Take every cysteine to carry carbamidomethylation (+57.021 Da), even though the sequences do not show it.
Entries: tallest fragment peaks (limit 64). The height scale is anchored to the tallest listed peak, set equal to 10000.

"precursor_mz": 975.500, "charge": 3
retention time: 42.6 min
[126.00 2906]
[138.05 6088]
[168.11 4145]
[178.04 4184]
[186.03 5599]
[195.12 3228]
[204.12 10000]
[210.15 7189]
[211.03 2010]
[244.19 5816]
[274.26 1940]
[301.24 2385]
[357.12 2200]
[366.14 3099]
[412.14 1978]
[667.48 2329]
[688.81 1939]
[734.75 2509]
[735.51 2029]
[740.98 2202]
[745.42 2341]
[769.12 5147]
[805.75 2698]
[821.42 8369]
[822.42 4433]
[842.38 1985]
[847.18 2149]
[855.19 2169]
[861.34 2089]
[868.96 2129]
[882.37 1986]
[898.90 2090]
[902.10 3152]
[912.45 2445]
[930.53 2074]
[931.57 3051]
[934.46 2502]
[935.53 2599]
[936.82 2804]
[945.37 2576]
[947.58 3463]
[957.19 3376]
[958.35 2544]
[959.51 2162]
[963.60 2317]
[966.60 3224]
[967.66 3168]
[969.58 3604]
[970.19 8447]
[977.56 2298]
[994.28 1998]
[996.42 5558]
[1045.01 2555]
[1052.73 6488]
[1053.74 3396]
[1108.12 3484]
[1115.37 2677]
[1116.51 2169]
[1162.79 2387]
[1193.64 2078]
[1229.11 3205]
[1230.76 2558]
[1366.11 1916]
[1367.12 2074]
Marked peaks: 667.48 [y6], 821.42 [y8], 934.46 [y9], 1162.79 [y11], 1229.11 [y23++], 1366.11 [y26++], 195.12 [b2], 357.12 [b8++], 769.12 [b15++], 931.57 [b18++], 996.42 [b19++], 1052.73 [b20++], 734.75 [b21+++], 969.58 [precursor-H2O+++], 822.42 [y8 iso1]
Potential peptides: {"HGSGESSAPLRVETQPEVQ[Deamidated]LPGPAPNLR": "55%", "HGSGESSAPLRVETQ[Deamidated]PEVQLPGPAPNLR": "20%", "anything else": "25%"}
The fragments leave the site open.
Measured neutral mass: 2923.478 Da

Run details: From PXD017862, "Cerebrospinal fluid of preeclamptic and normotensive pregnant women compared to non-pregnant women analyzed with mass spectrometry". The sample derives from Homo sapiens. Conditions of this sample: material: cerebrospinal fluid. The sample was digested using trypsin. Setup: Orbitrap Fusion Lumos, HCD. Low-resolution MS/MS; allow 0.5 m/z on fragment masses.